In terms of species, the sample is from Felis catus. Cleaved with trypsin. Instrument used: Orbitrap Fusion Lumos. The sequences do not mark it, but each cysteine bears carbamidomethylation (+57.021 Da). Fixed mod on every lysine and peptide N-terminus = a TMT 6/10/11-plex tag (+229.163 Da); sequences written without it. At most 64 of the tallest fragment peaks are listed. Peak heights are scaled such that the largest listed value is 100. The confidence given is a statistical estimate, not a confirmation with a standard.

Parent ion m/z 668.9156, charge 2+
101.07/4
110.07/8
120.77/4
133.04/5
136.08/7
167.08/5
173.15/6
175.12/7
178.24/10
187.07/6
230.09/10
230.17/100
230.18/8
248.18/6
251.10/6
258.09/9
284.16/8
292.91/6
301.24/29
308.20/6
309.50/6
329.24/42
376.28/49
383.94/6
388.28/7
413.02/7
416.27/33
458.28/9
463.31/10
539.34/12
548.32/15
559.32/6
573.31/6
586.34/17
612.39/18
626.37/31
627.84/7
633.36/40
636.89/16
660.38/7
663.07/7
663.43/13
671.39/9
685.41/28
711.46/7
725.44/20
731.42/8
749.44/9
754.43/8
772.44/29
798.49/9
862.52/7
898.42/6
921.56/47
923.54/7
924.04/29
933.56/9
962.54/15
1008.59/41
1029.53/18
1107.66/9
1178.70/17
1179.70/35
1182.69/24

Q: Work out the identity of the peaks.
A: 376.28 y1 | 539.34 y2 | 626.37 y3 | 725.44 y4 | 921.56 y6 | 1008.59 y7 | 329.24 b1 | 416.27 b2 | 612.39 b4 | 711.46 b5 | 798.49 b6 | 301.24 a1 | 388.28 a2 | 284.16 int. SPV | 136.08 immonium Y | 230.17 intact tag

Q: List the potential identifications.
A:
- VSPVVSYK, probability 99%

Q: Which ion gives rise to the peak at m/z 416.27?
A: What appears at m/z 416.27 is b2, namely the first 2 residues (VS), charge 1+.

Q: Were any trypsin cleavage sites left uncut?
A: Missed sites: 0.

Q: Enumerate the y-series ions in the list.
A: y1, y2, y3, y4, y6 and y7.